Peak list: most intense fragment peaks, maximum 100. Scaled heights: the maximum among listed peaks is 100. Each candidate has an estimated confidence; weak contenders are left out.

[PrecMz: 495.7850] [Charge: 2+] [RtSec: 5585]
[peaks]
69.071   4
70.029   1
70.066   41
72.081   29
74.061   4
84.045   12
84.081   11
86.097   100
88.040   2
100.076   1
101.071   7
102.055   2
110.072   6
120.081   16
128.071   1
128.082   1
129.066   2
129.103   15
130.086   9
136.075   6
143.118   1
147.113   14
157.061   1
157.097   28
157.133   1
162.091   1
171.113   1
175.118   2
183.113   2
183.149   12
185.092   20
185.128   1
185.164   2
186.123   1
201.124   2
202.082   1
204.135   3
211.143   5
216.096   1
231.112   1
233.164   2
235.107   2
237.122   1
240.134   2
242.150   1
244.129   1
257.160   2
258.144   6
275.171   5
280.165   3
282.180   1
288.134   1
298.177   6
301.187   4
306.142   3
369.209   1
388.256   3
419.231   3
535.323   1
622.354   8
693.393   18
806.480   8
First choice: SPIASFLQK (99%)
Elemental formula: C46H75N11O13
Theoretical neutral mass: 989.5546 Da
Explained intensity: 80%
Bond coverage: 7 of 8
Protein match: Methylmalonyl-CoA epimerase, mitochondrial (MCEE, A0A674GKR8)
Location: 130-138
Taxon: Taeniopygia guttata
Neutral mass: 989.555 Da
Stretches of unproven order: S1-P2
Fragment ions: 70.066 is Imm-P, 84.045 is Imm-Q-NH3, 84.081 is Imm-K-NH3, 86.097 is Imm-L/I, 101.071 is Imm-Q, 120.081 is Imm-F, 129.103 is y1-H2O, 130.086 is y1-NH3, 147.113 is y1, 157.097 is a2, 157.133 is int IA-CO, 183.149 is int PI-CO, 185.092 is b2, 185.128 is int IA, 211.143 is int PI, 235.107 is int SF, 242.150 is int LQ, 257.160 is y2-H2O, 258.144 is y2-NH3, 275.171 is y2, 280.165 is b3-H2O, 282.180 is int PIA, 288.134 is int ASF-H2O, 298.177 is b3, 306.142 is int ASF, 369.209 is b4, 388.256 is y3, 419.231 is int IASF, 535.323 is y4, 622.354 is y5, 693.393 is y6, 806.480 is y7

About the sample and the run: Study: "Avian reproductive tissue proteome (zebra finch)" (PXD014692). Sample: Taeniopygia guttata. Sample details: run type: fraction series; extract: RIPA buffer protein extract, SDS-PAGE in-gel tryptic digest. The digest was prepared with trypsin. The instrument in this experiment was Q Exactive; ions were fragmented by HCD.